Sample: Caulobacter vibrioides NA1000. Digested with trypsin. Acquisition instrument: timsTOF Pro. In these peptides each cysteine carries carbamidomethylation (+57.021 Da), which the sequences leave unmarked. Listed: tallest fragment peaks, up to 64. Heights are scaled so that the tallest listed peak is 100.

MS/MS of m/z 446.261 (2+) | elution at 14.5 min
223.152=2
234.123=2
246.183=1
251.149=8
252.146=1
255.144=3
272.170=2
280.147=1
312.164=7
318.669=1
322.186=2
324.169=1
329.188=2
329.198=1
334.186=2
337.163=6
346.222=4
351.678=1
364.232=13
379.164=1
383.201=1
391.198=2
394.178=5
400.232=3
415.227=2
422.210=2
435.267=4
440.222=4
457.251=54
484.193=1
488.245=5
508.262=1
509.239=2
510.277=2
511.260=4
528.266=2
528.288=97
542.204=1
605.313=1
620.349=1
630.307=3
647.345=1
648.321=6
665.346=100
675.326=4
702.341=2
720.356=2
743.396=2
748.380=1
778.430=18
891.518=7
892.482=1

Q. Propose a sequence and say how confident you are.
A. ILHAGAGPR
Match probability: 0.99

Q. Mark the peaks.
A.
internal LH: 251.149
y2-NH3: 255.144
y2: 272.170
y3-NH3: 312.164
internal LHA: 322.186
y3: 329.198
internal HAGA: 337.163
b3-H2O: 346.222
b3: 364.232
y4-NH3: 383.201
y4: 400.232
b4: 435.267
y5-NH3: 440.222
y5: 457.251
y6-NH3: 511.260
y6: 528.288
b7: 620.349
y7-NH3: 648.321
y7: 665.346
y8: 778.430
p: 891.518

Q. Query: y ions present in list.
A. y2, y3, y4, y5, y6, y7 and y8.

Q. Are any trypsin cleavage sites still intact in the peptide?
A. Missed cleavages: none.

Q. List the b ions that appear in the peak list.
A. b3, b4 and b7.

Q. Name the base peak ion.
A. m/z 665.346, ion y7, the last 7 residues (HAGAGPR), charge 1+.